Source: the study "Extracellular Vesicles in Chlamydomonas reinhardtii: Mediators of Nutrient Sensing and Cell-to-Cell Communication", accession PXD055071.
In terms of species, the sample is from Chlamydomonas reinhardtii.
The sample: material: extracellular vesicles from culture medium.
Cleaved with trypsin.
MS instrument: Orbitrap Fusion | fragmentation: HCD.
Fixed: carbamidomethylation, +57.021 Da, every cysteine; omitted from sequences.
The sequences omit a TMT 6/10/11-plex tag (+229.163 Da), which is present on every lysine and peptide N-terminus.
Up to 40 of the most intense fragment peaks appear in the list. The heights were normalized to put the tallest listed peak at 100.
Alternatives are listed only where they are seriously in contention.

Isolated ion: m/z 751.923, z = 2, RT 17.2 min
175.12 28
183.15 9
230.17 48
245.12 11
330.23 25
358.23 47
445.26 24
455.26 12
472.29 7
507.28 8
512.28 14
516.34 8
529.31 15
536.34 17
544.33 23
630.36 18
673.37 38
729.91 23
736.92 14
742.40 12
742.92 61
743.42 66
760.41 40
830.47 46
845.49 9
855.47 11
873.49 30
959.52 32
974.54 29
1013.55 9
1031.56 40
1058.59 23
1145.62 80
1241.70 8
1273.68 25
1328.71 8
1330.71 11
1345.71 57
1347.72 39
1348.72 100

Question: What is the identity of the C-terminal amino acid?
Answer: R, arginine.

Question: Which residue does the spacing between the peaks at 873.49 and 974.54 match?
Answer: Observed difference: 101.05. Matching residue: threonine (T). Residue mass: 101.05.

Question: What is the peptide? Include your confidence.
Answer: QSVESITGPISR
Confidence: 99%

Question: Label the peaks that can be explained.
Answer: y(1) 175.12 | whole tag 230.17 | y(2)-NH3 245.12 | a(1) 330.23 | b(1) 358.23 | b(2) 445.26 | y(4)-NH3 455.26 | y(4) 472.29 | y(5)-NH3 512.28 | a(3) 516.34 | y(5) 529.31 | b(3) 544.33 | y(6) 630.36 | b(4) 673.37 | b(5)-H2O 742.40 | prec-H2O^2 742.92 | prec-NH3^2 743.42 | b(5) 760.41 | y(8) 830.47 | a(6) 845.49 | b(6)-H2O 855.47 | b(6) 873.49 | y(9) 959.52 | b(7) 974.54 | b(8)-H2O 1013.55 | b(8) 1031.56 | y(10) 1058.59 | y(11) 1145.62 | b(10) 1241.70

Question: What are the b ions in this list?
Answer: b1, b2, b3, b4, b5, b6, b7, b8 and b10.